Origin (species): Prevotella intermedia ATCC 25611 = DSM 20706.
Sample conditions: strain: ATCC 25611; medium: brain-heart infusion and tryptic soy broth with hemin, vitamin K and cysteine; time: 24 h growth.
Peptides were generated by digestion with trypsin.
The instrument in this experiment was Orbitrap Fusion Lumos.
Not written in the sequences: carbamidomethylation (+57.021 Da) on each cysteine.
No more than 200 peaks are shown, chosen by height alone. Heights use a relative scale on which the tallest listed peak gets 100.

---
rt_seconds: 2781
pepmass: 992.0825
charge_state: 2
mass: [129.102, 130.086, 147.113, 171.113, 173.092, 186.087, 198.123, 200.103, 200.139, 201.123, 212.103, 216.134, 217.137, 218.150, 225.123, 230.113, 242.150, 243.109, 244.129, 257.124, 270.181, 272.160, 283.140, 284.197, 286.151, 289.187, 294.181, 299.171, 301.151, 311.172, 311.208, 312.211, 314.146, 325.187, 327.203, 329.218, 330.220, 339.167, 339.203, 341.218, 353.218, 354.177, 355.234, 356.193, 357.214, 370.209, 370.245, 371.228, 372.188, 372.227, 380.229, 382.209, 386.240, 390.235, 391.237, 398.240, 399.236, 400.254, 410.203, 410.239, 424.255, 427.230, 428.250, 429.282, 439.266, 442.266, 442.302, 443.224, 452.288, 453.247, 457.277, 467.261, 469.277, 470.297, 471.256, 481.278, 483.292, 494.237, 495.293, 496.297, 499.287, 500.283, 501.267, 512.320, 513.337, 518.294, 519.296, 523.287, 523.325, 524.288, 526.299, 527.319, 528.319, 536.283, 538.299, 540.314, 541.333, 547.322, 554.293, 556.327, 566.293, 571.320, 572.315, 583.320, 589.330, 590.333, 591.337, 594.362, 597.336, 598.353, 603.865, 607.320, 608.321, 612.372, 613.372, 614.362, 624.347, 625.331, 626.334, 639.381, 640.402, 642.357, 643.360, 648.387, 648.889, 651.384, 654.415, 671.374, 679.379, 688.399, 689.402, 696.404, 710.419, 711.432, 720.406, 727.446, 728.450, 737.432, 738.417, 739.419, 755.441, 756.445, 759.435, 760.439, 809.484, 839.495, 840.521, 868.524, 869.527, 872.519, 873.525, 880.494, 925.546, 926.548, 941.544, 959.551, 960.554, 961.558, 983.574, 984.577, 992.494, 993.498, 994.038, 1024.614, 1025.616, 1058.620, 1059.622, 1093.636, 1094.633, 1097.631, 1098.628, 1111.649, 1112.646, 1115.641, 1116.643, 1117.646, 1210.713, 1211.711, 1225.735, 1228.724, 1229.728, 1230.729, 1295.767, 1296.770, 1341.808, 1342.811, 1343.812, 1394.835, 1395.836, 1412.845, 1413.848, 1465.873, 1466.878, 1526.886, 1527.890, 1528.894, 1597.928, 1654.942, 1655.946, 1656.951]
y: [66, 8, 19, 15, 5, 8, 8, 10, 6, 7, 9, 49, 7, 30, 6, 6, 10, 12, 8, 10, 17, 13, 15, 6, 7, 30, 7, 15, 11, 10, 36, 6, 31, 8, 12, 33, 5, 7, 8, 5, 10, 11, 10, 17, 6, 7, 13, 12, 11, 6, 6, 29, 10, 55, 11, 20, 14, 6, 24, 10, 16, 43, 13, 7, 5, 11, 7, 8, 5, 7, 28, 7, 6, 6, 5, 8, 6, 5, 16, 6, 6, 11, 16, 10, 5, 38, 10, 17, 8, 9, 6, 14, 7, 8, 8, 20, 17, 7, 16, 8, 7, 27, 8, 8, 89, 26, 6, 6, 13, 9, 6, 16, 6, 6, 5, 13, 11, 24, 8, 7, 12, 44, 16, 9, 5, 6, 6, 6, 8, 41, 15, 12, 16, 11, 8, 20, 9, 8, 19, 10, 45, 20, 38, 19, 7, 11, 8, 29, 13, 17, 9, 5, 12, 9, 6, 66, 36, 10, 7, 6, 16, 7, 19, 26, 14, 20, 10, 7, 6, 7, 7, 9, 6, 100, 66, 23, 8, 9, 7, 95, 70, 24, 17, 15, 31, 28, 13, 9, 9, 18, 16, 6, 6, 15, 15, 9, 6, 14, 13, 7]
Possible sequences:
* SKLGANAILGVSLAVAQTAAK - high
Theoretical neutral mass: 1982.1524 Da; Matched intensity: 75%; Bond coverage: 19 of 20; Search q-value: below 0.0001; From protein: Enolase (eno, A0A2A6EF08); Protein positions: 103-123
Annotation: y(1)-H2O+ (129.10); y(1)-NH3+ (130.09); y(1)+ (147.11); LG internal (171.11); TA internal (173.09); AN internal (186.09); b(2)-H2O+ (198.12); AQ internal (200.10); y(2)-H2O+ (200.14); y(2)-NH3+ (201.12); QT-H2O internal (212.10); b(2)+ (216.13); b(2)+ isotope (217.14); y(2)+ (218.15); QT internal (230.11); LGA internal (242.15); GAN internal (243.11); GVS internal (244.13); ANA internal (257.12); LGV internal (270.18); y(3)-NH3+ (272.16); AQT-H2O internal (283.14); ILG internal (284.20); y(3)+ (289.19); NAI internal (299.17); AQT internal (301.15); b(3)-H2O+ (311.21); b(3)-H2O+ isotope (312.21); GANA internal (314.15); b(3)+ (329.22); b(3)+ isotope (330.22); AILG internal (355.23); LGAN internal (356.19); LGVS internal (357.21); ANAI internal (370.21); KLGA internal (370.25); VSLA internal (371.23); AQTA internal (372.19); y(4)-H2O+ (372.23); b(4)+ (386.24); y(4)+ (390.24); y(4)+ isotope (391.24); a(5)+ (429.28); b(5)-H2O+ (439.27); b(5)+ (457.28); y(5)-H2O+ (500.28); y(5)-NH3+ (501.27); y(5)+ (518.29); y(5)+ isotope (519.30); b(12)-H2O++ (547.32); b(6)-NH3+ (554.29); b(12)++ (556.33); b(6)+ (571.32); y(6)+ (589.33); y(6)+ isotope (590.33); y(6)+ 2nd isotope (591.34); b(13)-H2O++ (603.87); a(7)+ (614.36); b(7)-H2O+ (624.35); b(7)-NH3+ (625.33); b(7)-NH3+ isotope (626.33); b(14)-H2O++ (639.38); b(7)+ (642.36); b(7)+ isotope (643.36); b(14)++ (648.39); b(14)++ isotope (648.89); y(7)-NH3+ (671.37); y(7)+ (688.40); y(7)+ isotope (689.40); a(8)+ (727.45); a(8)+ isotope (728.45); b(8)-H2O+ (737.43); b(8)-NH3+ (738.42); b(8)-NH3+ isotope (739.42); b(8)+ (755.44); b(8)+ isotope (756.45); y(8)+ (759.44); y(8)+ isotope (760.44); b(9)+ (868.52); b(9)+ isotope (869.53); y(9)+ (872.52); y(9)+ isotope (873.53); b(10)+ (925.55); b(10)+ isotope (926.55); y(10)-H2O+ (941.54); y(10)+ (959.55); y(10)+ isotope (960.55); y(10)+ 2nd isotope (961.56); p-NH3++ (983.57); b(11)+ (1024.61); b(11)+ isotope (1025.62); y(11)+ (1058.62); y(11)+ isotope (1059.62); b(12)-H2O+ (1093.64); b(12)-H2O+ isotope (1094.63); y(12)-H2O+ (1097.63); y(12)-H2O+ isotope (1098.63); b(12)+ (1111.65); b(12)+ isotope (1112.65); y(12)+ (1115.64); y(12)+ isotope (1116.64); y(12)+ 2nd isotope (1117.65); y(13)-H2O+ (1210.71); y(13)-H2O+ isotope (1211.71); y(13)+ (1228.72); y(13)+ isotope (1229.73); y(13)+ 2nd isotope (1230.73); b(14)+ (1295.77); b(14)+ isotope (1296.77); y(14)+ (1341.81); y(14)+ isotope (1342.81); y(14)+ 2nd isotope (1343.81); b(15)+ (1394.84); b(15)+ isotope (1395.84); y(15)+ (1412.85); y(15)+ isotope (1413.85); b(16)+ (1465.87); b(16)+ isotope (1466.88); y(16)+ (1526.89); y(16)+ isotope (1527.89); y(16)+ 2nd isotope (1528.89); y(17)+ (1597.93); y(18)+ (1654.94); y(18)+ isotope (1655.95); y(18)+ 2nd isotope (1656.95)